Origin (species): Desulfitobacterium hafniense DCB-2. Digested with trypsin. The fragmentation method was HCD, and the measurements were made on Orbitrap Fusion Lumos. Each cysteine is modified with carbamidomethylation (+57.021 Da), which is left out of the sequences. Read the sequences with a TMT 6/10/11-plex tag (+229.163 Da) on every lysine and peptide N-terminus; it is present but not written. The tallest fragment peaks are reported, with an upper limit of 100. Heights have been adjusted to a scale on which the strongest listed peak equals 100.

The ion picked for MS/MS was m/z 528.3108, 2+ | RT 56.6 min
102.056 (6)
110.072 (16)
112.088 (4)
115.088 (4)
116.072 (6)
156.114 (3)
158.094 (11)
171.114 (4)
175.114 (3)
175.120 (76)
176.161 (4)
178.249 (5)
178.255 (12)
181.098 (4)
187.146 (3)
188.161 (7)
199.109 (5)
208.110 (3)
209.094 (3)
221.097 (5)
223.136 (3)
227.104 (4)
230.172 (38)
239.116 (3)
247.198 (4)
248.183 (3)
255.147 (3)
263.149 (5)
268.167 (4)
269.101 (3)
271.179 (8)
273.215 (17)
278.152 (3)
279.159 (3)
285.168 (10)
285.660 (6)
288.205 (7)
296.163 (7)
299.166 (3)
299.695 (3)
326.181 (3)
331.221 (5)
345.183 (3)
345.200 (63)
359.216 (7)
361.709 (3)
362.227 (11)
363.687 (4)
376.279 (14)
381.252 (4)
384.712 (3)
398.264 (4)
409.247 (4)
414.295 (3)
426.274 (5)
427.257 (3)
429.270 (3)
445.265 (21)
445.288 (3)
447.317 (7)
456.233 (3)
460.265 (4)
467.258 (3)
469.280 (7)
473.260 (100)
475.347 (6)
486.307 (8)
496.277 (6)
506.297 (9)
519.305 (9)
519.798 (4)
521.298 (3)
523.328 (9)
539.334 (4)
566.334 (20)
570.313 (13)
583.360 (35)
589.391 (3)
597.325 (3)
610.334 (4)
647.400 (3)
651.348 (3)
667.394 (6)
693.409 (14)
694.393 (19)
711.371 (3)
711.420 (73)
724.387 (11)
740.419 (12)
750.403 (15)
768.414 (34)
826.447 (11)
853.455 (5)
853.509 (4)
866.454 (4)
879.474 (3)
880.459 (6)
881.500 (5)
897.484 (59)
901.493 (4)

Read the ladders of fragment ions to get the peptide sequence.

Charge 2+ and m/z 528.3108 put the neutral mass of the precursor at 1054.607 Da.

y series | from C-terminus | start H2O + H+ (19.018):
y1 175.120: +156.102 = R
y2 288.205: +113.085 = L/I
y4 486.307: +198.102 = possibly P + T (order not shown)
y5 583.360: +97.053 = P
y6 711.420: +128.060 = Q
The gap from the last y ion to the whole peptide (MH+) is 344.19, which corresponds to D with the terminal +229.16

Reading from the N-terminal end, the b series starts at a proton (1.007):
b1 345.200: +344.193 = D with the terminal +229.16
b2 473.260: +128.060 = Q
b3 570.313: +97.053 = P
b5 768.414: +198.101 = possibly P + T (order not shown)
b6 881.500: +113.086 = L/I
Whole peptide (MH+, less water) minus the last b ion: 156.10 = R

Combined: DQP<gap 198.101>LR. These steps give only the mass of each gap. Read L as L or I.

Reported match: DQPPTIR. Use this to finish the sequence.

198.101: PT, 198.100 by calculation
Calculated mass 1054.597 Da; observed 1054.607 Da.

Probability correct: 0.95
Fragment annotation: 175.120: y1; 288.205: y2; 486.307: y4; 583.360: y5; 711.420: y6; 345.200: b1; 473.260: b2; 570.313: b3; 768.414: b5; 881.500: b6; 158.094: y1-17; 271.179: y2-17; 469.280: y4-17; 566.334: y5-17; 693.409: y6-18; 694.393: y6-17; 456.233: b2-17; 750.403: b5-18; 445.265: a2; 740.419: a5; 853.509: a6; 519.305: precursor-18^2; 519.798: precursor-17^2; 171.114: internal PT-28; 181.098: internal PT-18; 199.109: internal PT; 278.152: internal PPT-18; 296.163: internal PPT; 409.247: internal PPTI; 112.088: immonium R-17; 230.172: cleaved tag